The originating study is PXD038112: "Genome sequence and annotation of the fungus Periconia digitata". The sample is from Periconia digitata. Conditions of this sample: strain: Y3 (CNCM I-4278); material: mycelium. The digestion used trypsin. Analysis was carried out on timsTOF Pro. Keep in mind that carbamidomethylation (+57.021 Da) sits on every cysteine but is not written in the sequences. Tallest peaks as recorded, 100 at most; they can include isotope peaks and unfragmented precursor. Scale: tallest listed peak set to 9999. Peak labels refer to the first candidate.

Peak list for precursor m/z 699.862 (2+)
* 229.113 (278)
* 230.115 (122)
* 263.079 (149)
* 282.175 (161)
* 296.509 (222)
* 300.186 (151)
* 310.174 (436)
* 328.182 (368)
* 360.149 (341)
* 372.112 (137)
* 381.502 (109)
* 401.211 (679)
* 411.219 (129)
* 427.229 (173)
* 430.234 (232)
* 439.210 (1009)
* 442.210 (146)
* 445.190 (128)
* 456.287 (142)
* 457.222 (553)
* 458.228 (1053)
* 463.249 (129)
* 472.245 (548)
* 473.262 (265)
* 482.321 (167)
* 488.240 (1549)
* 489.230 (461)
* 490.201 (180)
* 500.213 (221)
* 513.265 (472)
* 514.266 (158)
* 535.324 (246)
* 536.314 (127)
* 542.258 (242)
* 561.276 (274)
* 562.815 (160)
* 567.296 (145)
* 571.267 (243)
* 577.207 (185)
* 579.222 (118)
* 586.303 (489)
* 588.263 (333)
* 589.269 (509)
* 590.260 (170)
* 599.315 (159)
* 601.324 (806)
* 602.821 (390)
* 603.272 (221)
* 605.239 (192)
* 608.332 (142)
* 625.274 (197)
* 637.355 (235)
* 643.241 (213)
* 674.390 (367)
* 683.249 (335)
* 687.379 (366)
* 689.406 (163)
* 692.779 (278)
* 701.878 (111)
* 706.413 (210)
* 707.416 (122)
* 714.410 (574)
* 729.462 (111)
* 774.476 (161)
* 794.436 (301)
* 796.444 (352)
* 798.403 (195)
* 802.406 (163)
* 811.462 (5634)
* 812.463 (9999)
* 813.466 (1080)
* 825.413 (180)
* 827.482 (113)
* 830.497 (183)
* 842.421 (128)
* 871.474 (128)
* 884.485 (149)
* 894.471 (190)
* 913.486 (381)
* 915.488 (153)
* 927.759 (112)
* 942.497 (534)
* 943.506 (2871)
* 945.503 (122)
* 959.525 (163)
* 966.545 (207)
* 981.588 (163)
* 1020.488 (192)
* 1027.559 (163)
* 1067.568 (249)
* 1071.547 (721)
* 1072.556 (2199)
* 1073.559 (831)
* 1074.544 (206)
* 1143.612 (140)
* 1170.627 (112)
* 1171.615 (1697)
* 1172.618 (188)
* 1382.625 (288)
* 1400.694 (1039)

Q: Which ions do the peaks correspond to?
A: y3 +PER 401.211; y4 +S 488.240; y5 +L 601.324; y6 +L 714.410; y7 +P 811.462; y8 +M 942.497; y9 +E 1071.547; y10 +V 1170.627; b2 +EV 229.113; b3 +V 328.182; b4 +E 457.222; b5 +M 588.263; b7 +PL 798.403; y7-17 794.436; y8-17(2+) 463.249; b3-18 310.174; b4-18 439.210; a3 300.186

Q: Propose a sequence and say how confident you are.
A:
  EVVEMPLLSPER (prob. 0.99)